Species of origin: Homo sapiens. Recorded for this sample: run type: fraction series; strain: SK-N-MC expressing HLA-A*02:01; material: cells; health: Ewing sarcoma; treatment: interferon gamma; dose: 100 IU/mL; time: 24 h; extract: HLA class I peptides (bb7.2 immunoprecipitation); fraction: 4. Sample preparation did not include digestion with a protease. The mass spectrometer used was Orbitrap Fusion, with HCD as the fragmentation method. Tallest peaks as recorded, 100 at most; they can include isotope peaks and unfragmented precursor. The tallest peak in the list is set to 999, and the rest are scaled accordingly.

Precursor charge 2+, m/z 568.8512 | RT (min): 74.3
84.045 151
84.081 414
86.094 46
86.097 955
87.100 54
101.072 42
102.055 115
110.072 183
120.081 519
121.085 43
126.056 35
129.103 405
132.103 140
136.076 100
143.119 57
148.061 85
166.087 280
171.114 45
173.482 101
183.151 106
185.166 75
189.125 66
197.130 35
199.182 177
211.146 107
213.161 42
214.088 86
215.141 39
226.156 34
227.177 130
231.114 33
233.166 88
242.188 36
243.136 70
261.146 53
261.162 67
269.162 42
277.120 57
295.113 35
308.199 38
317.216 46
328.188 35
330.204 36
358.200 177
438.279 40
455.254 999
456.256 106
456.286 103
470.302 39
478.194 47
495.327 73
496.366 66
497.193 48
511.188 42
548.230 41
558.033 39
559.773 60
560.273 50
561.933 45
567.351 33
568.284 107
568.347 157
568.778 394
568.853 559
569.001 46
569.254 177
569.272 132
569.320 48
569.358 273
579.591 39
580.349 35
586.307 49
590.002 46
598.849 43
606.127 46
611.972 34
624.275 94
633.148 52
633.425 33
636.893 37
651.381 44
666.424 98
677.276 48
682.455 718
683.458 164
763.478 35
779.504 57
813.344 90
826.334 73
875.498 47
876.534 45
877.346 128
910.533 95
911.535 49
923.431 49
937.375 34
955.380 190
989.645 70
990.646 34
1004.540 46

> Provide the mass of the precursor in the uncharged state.
1135.688 Da, the result of (m/z minus 1.00728) times 2.

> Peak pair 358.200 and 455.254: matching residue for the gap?
The peaks are 97.054 apart, matching proline (P) with residue mass 97.053.

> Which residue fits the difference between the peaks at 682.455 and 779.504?
The spacing of 97.049 matches proline (P), whose residue mass is 97.053.

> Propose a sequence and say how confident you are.
ILKDVIPPLE - 0.98

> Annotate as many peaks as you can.
- y1 +E, 148.061
- y2 +L, 261.146
- y3 +P, 358.200
- y4 +P, 455.254
- y8, 910.533
- b2 +IL, 227.177
- b4 +KD, 470.302
- b6 +VI, 682.455
- b7 +P, 779.504
- b9 +PL, 989.645
- b9^2+, 495.327
- y2-H2O, 243.136
- a2, 199.182
- precursor^2+, 568.853
- internal IPP, 308.199
- internal DVI, 328.188
- internal LKDV, 456.286
- immonium E-H2O, 84.045
- immonium K-NH3, 84.081
- immonium L/I, 86.097
- immonium E, 102.055
- immonium L/I 13C, 87.100
- y4 13C, 456.256
- b6 13C, 683.458
- y8 13C, 911.535
- b9 13C, 990.646

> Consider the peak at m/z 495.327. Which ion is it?
The signal at m/z 495.327 is annotated b9^2+: the first 9 residues (ILKDVIPPL), charge 2+.

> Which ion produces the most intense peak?
That's y4 at m/z 455.254, in other words the last 4 residues (PPLE), charge 1+.

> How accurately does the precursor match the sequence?
The theoretical m/z is 568.8499, which gives an error of +2.3 ppm.

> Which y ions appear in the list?
y1, y2, y3, y4 and y8.